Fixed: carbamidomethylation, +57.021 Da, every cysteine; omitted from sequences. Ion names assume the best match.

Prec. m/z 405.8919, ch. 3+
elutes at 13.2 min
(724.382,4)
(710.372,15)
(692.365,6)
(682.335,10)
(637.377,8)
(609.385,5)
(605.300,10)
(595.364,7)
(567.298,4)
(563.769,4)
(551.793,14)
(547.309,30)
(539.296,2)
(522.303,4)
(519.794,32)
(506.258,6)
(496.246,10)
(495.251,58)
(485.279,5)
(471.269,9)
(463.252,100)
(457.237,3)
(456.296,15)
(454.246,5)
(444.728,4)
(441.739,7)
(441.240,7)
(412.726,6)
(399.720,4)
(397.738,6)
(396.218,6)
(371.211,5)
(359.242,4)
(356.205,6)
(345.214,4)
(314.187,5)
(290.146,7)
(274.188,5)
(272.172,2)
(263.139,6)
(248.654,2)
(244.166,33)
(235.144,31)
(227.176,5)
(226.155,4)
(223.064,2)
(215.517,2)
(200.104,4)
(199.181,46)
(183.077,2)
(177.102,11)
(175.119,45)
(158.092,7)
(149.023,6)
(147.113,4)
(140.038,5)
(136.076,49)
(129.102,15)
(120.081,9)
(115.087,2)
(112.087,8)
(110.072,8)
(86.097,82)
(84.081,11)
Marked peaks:
y1 +R: 175.119
y4 +PQA: 471.269
y5++ +R: 314.187
y6++ +N: 371.211
y7++ +M(+15.99): 444.728
y8++ +T: 495.251
y9++ +I: 551.793
b2 +LI: 227.176
y1-NH3: 158.092
y4-NH3: 454.246
y6-NH3: 724.382
y8-CH4SO++: 463.252
y9-CH4SO++: 519.794
b7-H2O++: 412.726
a2: 199.181
L/I immonium: 86.097
R-NH3 immonium: 112.087
Sequence: LITM(+15.99)NRPQAR
Conf.: 0.99
Calculated monoisotopic mass: 1214.6554 Da; Error: -1.2 ppm; Explained intensity: 51%; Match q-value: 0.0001; Taxon: Frankia alni; Neutral mass: 1214.654 Da
Apparently also in the isolation window: AQRPALR (2+), giving b2 200.104, b3 356.205, y3 359.242, y4 456.296, b6 637.377

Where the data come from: Source organism: Frankia alni ACN14a. The sample: strain: ACN14a. The protease used was trypsin. Acquisition was done on Q Exactive.